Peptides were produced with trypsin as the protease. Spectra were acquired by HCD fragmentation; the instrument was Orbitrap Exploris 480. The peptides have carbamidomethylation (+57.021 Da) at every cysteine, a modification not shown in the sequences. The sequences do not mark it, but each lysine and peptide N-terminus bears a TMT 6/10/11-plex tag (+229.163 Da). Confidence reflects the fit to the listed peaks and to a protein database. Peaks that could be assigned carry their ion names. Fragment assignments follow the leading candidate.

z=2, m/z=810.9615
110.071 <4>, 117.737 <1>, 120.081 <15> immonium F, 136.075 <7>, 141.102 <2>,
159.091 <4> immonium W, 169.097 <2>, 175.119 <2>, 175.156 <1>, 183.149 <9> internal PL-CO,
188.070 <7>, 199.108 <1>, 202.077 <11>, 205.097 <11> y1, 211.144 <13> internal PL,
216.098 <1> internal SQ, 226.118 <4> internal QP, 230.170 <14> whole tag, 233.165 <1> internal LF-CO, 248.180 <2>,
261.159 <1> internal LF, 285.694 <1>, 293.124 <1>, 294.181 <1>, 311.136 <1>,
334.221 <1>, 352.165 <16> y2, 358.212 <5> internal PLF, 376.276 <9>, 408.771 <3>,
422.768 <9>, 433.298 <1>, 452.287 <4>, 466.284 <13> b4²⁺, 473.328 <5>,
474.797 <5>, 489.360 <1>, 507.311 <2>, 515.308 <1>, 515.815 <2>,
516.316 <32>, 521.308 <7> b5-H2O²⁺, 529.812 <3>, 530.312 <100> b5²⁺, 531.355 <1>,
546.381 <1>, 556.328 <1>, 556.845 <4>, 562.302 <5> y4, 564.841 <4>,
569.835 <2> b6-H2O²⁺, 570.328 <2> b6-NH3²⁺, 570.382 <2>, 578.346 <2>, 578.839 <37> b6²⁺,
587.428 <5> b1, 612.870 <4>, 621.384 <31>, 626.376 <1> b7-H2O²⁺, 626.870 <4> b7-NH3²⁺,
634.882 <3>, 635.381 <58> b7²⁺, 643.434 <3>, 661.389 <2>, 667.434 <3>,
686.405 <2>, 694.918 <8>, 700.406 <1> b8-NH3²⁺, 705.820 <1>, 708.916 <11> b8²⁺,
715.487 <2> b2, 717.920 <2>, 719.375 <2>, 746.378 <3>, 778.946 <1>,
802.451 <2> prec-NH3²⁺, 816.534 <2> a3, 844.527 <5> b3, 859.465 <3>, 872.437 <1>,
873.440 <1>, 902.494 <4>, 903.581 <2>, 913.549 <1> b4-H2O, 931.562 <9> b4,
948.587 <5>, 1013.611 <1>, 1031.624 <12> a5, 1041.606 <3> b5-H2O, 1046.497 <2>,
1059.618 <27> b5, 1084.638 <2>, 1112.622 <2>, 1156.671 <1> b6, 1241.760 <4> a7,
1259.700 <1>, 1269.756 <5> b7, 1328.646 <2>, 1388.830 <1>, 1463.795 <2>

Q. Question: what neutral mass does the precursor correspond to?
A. The neutral mass is 1619.908 Da, from (m/z − 1.00728) × 2.

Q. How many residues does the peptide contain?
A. 9 amino acid residues.

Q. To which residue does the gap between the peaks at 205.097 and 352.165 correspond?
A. The peaks are 147.068 apart, matching phenylalanine (F) with residue mass 147.068.

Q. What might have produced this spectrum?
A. KQESQPLFW
Reliability: 0.99

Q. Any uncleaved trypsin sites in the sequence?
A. 1 missed: after K1.